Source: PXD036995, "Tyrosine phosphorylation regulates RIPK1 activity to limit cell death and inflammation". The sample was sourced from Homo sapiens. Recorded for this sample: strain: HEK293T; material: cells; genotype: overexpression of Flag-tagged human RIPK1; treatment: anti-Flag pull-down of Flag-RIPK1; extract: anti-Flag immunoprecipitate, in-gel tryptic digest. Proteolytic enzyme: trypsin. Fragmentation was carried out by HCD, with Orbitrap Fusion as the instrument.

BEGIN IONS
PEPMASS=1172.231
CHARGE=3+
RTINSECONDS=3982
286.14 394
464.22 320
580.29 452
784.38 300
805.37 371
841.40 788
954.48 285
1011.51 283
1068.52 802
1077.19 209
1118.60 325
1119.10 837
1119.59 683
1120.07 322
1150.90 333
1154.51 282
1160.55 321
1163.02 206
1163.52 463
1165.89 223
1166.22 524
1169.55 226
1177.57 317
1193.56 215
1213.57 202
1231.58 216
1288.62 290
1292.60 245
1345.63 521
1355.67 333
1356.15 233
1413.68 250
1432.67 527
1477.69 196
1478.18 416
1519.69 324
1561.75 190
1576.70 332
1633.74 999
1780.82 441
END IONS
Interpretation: GIDFKEDGNILGHKLEYNYN(deam)SHNVYIM(ox)ADK
Estimated confidence: very low
Alternatives: GIDFKEDGNILGHKLEYN(deam)YNSHNVYIM(ox)ADK (very low); GIDFKEDGNILGH(ox)KLEYNYNSHN(deam)VYIMADK (very low)
Annotation for the first candidate: 286.14 -> b3 | 805.37 -> b7 | 1077.19 -> y27 3+ | 1150.90 -> precursor-CH4SO 3+ | 1166.22 -> precursor-H2O 3+ | 1193.56 -> y10 | 1213.57 -> y20 2+ | 1477.69 -> y25 2+ | 1478.18 -> y25 2+ iso1